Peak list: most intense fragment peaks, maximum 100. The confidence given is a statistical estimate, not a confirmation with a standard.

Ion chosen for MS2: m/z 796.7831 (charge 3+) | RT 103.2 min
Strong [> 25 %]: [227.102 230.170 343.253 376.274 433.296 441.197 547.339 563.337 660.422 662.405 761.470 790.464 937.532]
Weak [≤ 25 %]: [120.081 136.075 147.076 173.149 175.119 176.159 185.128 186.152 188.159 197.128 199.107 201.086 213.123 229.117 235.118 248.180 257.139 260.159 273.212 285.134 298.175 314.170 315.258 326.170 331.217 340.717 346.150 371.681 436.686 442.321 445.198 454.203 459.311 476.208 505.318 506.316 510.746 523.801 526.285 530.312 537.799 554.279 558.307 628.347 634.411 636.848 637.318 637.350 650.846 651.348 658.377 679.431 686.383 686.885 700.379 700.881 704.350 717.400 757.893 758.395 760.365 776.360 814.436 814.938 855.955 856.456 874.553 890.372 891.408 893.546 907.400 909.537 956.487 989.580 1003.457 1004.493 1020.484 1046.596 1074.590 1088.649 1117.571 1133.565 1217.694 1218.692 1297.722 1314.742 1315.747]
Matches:
1. [+229.1629]-IYGVQFHPEVDLTINGK[+229.1629] (99%)
Modified residues: a TMT 6/10/11-plex tag on the N-terminus and a TMT 6/10/11-plex tag on K17
Elemental formula: C105[13C]8H176N24[15N]2O30
Intensity explained: 78%
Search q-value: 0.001
Measured neutral mass: 2387.327 Da
Labelled peaks:
120.081 F immonium
136.075 Y immonium
199.107 PE-CO internal
227.102 PE internal
229.117 EV internal
230.170 cleaved tag
235.118 HP internal
257.139 FH-CO internal
285.134 FH internal
315.258 a1
326.170 PEV internal
343.253 b1
376.274 y1
433.296 y2
441.197 PEVD internal
506.316 b2
530.312 y3-NH3
537.799 b7++
547.339 y3
554.279 PEVDL internal
563.337 b3
628.347 y15+++
634.411 a4
650.846 b9++
651.348 b9++ isotope
660.422 y4
662.405 b4
700.379 b10++
700.881 b10++ isotope
717.400 y11-H2O++
757.893 b11++
758.395 b11++ isotope
761.470 y5
790.464 b5
814.436 b12++
814.938 b12++ isotope
855.955 b13-H2O++
874.553 y6
909.537 a6
937.532 b6
989.580 y7
1046.596 a7
1074.590 b7
1088.649 y8
1217.694 y9
1218.692 y9 isotope
1297.722 y10-NH3
1314.742 y10
1315.747 y10 isotope

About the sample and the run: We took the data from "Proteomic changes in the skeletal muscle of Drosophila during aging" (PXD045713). The origin of the sample is Drosophila melanogaster. Sample details: run type: fraction series; strain: w1118; material: thorax (skeletal muscle), male; mixed conditions: age 1 week and 8 weeks; fraction: 3. For digestion, trypsin was used. Fragmentation was carried out by HCD, with Orbitrap Fusion as the instrument.